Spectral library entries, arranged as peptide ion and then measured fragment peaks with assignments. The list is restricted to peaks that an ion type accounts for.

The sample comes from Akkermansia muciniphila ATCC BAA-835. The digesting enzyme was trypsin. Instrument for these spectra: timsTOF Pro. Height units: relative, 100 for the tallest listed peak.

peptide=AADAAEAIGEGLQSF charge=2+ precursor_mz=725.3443
```text
242.148;5 (int. LQ)
253.121;20 (y2)
258.110;14 (b3)
272.123;5 (int. AAE)
299.170;7 (int. GLQ)
329.145;27 (b4)
343.162;8 (int. AAEA)
363.164;11 (y3-H2O)
364.148;4 (y3-NH3)
381.178;22 (y3)
400.180;23 (b5)
428.212;7 (int. EGLQ)
494.259;10 (y4)
511.214;5 (b6-H2O)
529.221;48 (b6)
533.274;4 (y5-H2O)
551.280;19 (y5)
582.251;10 (b7-H2O)
600.261;100 (b7)
685.351;11 (a8)
695.341;4 (b8-H2O)
713.341;67 (b8)
719.338;4 (y7-H2O)
720.314;4 (y7-NH3)
737.345;69 (y7)
770.361;6 (b9)
850.425;27 (y8)
899.409;7 (b10)
921.464;9 (y9)
956.430;20 (b11)
1069.520;9 (b12)
```
Confidence in the match: confident

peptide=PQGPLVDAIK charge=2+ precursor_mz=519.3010
```text
226.120;3 (b2)
266.114;2 (b3-NH3)
283.143;4 (b3)
286.139;2 (int. VDA)
310.212;6 (int. PLV)
398.239;2 (y8-NH3²⁺)
446.260;4 (y4)
493.277;2 (b5)
496.278;2 (int. PLVDA)
510.288;9 (prec-H2O²⁺)
592.346;5 (b6)
609.361;2 (int. PLVDAI)
707.373;5 (b7)
755.465;6 (y7)
778.404;8 (b8)
812.483;32 (y8)
922.524;8 (y9-H2O)
923.521;8 (y9-NH3)
940.536;11 (y9)
1037.596;100 (prec)
```
Confidence in the match: confident